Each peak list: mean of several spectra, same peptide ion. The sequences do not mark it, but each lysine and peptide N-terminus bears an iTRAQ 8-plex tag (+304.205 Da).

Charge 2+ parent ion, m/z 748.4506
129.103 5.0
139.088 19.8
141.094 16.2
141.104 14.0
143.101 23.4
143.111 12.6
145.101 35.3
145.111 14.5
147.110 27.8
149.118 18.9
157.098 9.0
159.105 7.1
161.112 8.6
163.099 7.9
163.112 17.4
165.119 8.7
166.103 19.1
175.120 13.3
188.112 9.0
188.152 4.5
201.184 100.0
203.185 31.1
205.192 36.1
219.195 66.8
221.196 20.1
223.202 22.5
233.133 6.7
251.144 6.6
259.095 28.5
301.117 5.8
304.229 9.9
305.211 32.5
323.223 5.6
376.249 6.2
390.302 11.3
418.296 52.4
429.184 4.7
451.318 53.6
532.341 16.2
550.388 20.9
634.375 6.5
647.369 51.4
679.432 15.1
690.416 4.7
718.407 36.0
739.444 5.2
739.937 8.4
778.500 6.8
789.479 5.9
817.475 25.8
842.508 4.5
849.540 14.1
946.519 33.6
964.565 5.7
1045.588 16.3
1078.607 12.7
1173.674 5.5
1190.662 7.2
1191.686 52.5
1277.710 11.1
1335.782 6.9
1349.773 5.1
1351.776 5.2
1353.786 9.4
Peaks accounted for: 451.318 -> y1 | 418.296 -> b1 | 647.369 -> b3 | 718.407 -> b4 | 946.519 -> b6 | 305.211 -> cleaved tag | 817.475 -> b5 | 550.388 -> y2 | 1045.588 -> b7 | 532.341 -> b2 | 679.432 -> y3 | 849.540 -> y5 | 1078.607 -> y7 | 390.302 -> a1 | 739.937 -> precursor-NH3^2+ | 778.500 -> y4 | 789.479 -> a5 | 301.117 -> internal NDA | 964.565 -> y6 | 739.444 -> precursor-H2O^2+ | 690.416 -> a4
Plausible peptides: {"LNDAVEVK": "99%"}
PTMs: only the fixed ones; Molecular formula: C52[13C]14H114N16[15N]2O20; Calculated monoisotopic mass: 1494.8867 Da; Matched intensity: 37%; Bond coverage: 7 of 7; Source protein: Large ribosomal subunit protein uL6 (rplF, P0AG55); Organism: Escherichia coli; Order not shown by the fragments: none

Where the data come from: Origin (species): Escherichia coli. Fragment ions were generated by HCD.